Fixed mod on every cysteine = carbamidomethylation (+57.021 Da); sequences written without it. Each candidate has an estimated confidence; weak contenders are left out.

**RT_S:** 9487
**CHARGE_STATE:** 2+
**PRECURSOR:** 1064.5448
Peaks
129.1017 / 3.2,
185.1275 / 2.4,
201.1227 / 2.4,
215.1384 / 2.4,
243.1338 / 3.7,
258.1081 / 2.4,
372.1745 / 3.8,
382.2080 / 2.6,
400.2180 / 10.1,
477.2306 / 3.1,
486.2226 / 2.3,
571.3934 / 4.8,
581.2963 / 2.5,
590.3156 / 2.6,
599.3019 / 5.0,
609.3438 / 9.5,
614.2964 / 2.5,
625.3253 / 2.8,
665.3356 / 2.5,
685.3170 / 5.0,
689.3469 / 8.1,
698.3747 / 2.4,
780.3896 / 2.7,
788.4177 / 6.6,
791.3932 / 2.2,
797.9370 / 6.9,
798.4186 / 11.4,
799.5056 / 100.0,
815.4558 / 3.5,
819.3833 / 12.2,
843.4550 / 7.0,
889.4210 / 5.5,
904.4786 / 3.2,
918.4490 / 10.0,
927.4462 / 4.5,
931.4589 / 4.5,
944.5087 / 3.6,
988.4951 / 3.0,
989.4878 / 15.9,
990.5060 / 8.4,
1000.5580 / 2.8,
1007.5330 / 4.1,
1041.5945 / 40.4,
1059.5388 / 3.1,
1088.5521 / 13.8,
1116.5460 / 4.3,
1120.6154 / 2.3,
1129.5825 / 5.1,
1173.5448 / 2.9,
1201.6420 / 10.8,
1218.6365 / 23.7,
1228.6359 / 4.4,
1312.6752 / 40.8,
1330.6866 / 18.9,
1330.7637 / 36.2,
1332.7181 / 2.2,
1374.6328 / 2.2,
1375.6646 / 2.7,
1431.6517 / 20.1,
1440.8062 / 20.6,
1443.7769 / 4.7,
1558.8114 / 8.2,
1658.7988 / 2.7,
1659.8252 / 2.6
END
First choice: ALEQGADIEIVAVNDLTDNK
Reliability: 99%
Elemental formula: C90H150N24O35
Calculated monoisotopic mass: 2127.0695 Da
Precursor mass error: +2.6 ppm
Backbone bonds with an ion: 11 of 19
Cleavage: one end was not made by the enzyme
Peak labels: 129.1017: y1-H2O, 185.1275: b2, 477.2306: y4, 590.3156: y5, 685.3170: b7, 780.3896: b8-H2O, 819.3833: y7, 918.4490: y8, 927.4462: b9, 989.4878: y9, 1088.5521: y10, 1201.6420: y11, 1312.6752: y12-H2O, 1330.6866: y12, 1443.7769: y13, 1558.8114: y14

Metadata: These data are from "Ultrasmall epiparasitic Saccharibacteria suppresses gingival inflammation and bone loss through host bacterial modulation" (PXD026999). The sample material stems from Schaalia odontolytica. The sample: material: cell wall; medium: brain heart infusion (BHI) broth; time: 24 h growth; extract: mutanolysin-released cell wall proteins. The peptides result from digestion with trypsin. MS used: Orbitrap Fusion.